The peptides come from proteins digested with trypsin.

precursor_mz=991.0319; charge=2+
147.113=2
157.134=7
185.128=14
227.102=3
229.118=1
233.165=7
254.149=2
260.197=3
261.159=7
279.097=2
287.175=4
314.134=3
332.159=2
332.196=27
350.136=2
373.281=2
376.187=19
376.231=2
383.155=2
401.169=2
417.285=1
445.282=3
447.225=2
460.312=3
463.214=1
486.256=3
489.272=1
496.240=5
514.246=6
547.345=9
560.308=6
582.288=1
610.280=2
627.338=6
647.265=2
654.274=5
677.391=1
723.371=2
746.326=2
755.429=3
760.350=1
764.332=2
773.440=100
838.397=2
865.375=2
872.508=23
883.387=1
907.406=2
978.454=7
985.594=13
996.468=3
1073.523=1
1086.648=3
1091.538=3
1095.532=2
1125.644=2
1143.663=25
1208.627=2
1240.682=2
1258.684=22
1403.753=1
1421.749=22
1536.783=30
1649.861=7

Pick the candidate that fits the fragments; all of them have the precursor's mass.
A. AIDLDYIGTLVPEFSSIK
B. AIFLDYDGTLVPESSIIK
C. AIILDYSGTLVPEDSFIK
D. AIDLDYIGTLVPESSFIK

Chosen: B (AIFLDYDGTLVPESSIIK).

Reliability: firm
Assigned peaks:
y(1): 147.113
a(2): 157.134
b(2): 185.128
int(PE): 227.102
int(LD): 229.118
int(IF-CO): 233.165
y(2): 260.197
int(IF): 261.159
int(DY): 279.097
int(PES): 314.134
b(3): 332.196
y(3): 373.281
int(FLD): 376.187
int(PESS): 401.169
a(4): 417.285
b(4): 445.282
y(4): 460.312
int(IFLD): 489.272
y(5): 547.345
b(5): 560.308
int(PESSII): 627.338
b(6): 723.371
y(7)-H2O: 755.429
y(7): 773.440
b(7): 838.397
y(8): 872.508
b(9)-H2O: 978.454
y(9): 985.594
b(9): 996.468
y(10): 1086.648
b(10)-H2O: 1091.538
y(11)-H2O: 1125.644
y(11): 1143.663
b(11): 1208.627
y(12)-H2O: 1240.682
y(12): 1258.684
y(13)-H2O: 1403.753
y(13): 1421.749
y(14): 1536.783
y(15): 1649.861